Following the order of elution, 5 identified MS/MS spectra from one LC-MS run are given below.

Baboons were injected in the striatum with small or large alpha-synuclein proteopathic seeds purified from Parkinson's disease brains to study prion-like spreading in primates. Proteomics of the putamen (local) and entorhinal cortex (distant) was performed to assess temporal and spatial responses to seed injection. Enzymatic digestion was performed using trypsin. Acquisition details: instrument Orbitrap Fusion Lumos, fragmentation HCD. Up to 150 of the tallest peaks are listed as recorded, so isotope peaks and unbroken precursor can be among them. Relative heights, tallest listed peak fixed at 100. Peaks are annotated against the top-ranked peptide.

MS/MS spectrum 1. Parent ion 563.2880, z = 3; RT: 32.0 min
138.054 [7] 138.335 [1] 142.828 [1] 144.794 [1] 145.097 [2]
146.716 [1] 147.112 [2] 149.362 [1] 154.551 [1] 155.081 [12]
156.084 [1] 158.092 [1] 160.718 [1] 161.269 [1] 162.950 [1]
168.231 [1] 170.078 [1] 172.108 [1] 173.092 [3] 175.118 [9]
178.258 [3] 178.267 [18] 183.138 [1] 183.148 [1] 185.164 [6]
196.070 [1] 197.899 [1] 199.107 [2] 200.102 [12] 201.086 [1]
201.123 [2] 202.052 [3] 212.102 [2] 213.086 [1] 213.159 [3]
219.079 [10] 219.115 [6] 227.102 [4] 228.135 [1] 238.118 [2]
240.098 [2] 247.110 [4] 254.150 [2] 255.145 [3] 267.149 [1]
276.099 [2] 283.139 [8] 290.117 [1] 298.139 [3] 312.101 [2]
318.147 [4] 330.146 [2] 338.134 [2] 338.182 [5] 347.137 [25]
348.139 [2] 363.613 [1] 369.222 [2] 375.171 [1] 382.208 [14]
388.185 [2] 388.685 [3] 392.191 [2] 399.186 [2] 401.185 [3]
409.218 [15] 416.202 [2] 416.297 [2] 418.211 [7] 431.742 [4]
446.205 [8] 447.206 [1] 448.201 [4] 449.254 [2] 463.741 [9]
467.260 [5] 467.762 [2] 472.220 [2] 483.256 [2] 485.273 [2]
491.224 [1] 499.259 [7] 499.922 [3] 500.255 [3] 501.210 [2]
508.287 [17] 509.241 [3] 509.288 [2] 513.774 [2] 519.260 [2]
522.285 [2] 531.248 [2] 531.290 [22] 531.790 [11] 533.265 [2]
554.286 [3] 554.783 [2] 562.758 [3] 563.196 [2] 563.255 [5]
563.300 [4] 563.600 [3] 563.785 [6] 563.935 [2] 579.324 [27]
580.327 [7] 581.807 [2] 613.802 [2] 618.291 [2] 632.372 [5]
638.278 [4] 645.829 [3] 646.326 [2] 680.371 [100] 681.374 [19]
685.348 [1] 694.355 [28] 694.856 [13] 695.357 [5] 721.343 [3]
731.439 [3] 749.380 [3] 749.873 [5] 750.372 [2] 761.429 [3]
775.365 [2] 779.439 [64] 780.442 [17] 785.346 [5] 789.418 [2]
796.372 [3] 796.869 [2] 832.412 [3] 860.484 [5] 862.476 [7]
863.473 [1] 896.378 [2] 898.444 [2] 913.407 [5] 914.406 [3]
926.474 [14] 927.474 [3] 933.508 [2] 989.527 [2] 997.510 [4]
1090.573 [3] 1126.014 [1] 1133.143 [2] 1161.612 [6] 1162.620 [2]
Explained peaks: 694.355 -> y12 2+ | 694.856 -> y12 2+ isotope | 155.081 -> b2-H2O | 175.118 -> y1 | 283.139 -> b3-H2O | 1161.612 -> y10 | 860.484 -> y7 | 695.357 -> y12 2+ 2nd isotope | 749.873 -> y13-NH3 2+ | 632.372 -> y5 | 1090.573 -> y9 | 731.439 -> y6 | 645.829 -> y11 2+ | 173.092 -> b2 | 749.380 -> y13-H2O 2+ | 989.527 -> y8 | 416.297 -> y3 | 750.372 -> y13-NH3 2+ isotope | 145.097 -> a2 | 646.326 -> y11 2+ isotope | 1162.620 -> y10 isotope | 685.348 -> y12-H2O 2+ | 156.084 -> b2-H2O isotope | 158.092 -> y1-NH3
Candidate: ATQPEATEEVTDLKR
Match confidence: firm
PTMs: none
Monoisotopic mass: 1686.8424 Da
Precursor error: -0.2 ppm
Explained intensity: 16%
Protein: Shootin-1 (SHTN1, A0A096NTV1)
Observed mass: 1686.842 Da

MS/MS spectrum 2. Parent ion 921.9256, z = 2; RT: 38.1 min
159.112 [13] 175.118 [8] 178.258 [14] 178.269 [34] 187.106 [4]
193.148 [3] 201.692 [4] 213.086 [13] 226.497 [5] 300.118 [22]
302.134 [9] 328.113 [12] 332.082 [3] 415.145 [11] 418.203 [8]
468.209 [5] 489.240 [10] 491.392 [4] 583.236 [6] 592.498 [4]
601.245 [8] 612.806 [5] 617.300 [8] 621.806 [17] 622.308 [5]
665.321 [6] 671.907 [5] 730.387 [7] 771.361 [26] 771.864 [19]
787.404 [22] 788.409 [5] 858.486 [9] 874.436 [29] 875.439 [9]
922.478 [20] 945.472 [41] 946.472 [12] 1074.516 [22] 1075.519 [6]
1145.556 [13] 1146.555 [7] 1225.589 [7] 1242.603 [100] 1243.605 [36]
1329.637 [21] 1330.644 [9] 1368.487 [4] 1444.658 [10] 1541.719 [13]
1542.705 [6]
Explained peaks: 1242.603 -> y12 | 945.472 -> y9 | 1243.605 -> y12 isotope | 874.436 -> y8 | 771.361 -> y15 2+ | 1074.516 -> y10 | 787.404 -> y7 | 300.118 -> int(PDS) | 1329.637 -> y13 | 771.864 -> y15 2+ isotope | 621.806 -> y12 2+ | 213.086 -> int(DP) | 159.112 -> a2 | 1541.719 -> y15 | 1145.556 -> y11 | 328.113 -> int(DPD) | 946.472 -> y9 isotope | 415.145 -> int(DPDS) | 1444.658 -> y14 | 489.240 -> y4 | 875.439 -> y8 isotope | 302.134 -> b3 | 1330.644 -> y13 isotope | 601.245 -> b6 | 418.203 -> y3 | 175.118 -> y1 | 617.300 -> y5 | 1146.555 -> y11 isotope | 730.387 -> y6 | 1225.589 -> y12-NH3 | 583.236 -> b6-H2O | 665.321 -> y13 2+ | 1075.519 -> y10 isotope | 612.806 -> y12-H2O 2+ | 788.409 -> y7 isotope | 622.308 -> y12 2+ isotope | 468.209 -> int(PDSPA) | 187.106 -> b2
Candidate: SVDPDSPAEASGLQAQDR
Match confidence: firm
PTMs: none
Monoisotopic mass: 1841.8391 Da
Precursor error: -1.4 ppm
Explained intensity: 84%
Protein: Na(+)/H(+) exchange regulatory cofactor NHE-RF (NHERF1, A0A096NSQ7)
Observed mass: 1841.837 Da

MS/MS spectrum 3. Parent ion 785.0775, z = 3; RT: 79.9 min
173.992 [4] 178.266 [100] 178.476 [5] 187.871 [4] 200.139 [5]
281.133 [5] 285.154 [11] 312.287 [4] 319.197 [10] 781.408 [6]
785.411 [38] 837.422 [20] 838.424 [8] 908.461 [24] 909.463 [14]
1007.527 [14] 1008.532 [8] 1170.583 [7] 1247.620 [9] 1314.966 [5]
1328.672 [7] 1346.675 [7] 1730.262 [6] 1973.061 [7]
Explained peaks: 908.461 -> y8 | 837.422 -> y7 | 1007.527 -> y9 | 909.463 -> y8 isotope | 285.154 -> b3 | 319.197 -> y3 | 1247.620 -> b11 | 1008.532 -> y9 isotope | 838.424 -> y7 isotope | 1328.672 -> b12-H2O
Candidate: GVQYLNEIKDSVVAGFQWATK
Match confidence: good
PTMs: none
Monoisotopic mass: 2352.2114 Da
Precursor error: -0.3 ppm
Explained intensity: 38%
Protein: Elongation factor 2 (EEF2, A0A0A0MUJ5)
Observed mass: 2352.211 Da

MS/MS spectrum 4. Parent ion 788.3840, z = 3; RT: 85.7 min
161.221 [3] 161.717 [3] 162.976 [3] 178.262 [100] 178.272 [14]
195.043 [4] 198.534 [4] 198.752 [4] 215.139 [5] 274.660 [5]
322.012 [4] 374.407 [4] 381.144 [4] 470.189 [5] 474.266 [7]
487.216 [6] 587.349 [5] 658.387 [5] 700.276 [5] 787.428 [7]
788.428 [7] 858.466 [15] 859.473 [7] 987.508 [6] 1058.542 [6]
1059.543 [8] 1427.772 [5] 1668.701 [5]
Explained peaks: 858.466 -> y8 | 859.473 -> y8 isotope | 474.266 -> y4 | 987.508 -> y9 | 1058.542 -> y10 | 487.216 -> b4-H2O | 658.387 -> y6 | 470.189 -> int(PDEQ) | 587.349 -> y5 | 215.139 -> a2
Candidate: EIFDIAFPDEQAEAEALAVER
Match confidence: good
PTMs: none
Monoisotopic mass: 2362.1329 Da
Precursor error: -1.1 ppm
Explained intensity: 26%
Protein: Lon protease homolog, mitochondrial (LONP1, A0A0A0MX20)
Observed mass: 2362.130 Da

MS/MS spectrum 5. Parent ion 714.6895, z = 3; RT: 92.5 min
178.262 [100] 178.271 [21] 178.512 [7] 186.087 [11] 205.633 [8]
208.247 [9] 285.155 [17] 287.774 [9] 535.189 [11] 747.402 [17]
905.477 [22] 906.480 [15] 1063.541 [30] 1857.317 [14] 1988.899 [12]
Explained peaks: 1063.541 -> y11 | 905.477 -> y9 | 285.155 -> b3 | 747.402 -> y7 | 906.480 -> y9 isotope | 186.087 -> b2
Candidate: NAVTQFISSMSASADVLAMAK
Match confidence: good
PTMs: none
Monoisotopic mass: 2141.0497 Da
Precursor error: -1.4 ppm
Explained intensity: 37%
Protein: Ubiquinol-cytochrome c reductase, Rieske iron-sulfur polypeptide 1 (UQCRFS1, A0A0A0MXF2)
Observed mass: 2141.047 Da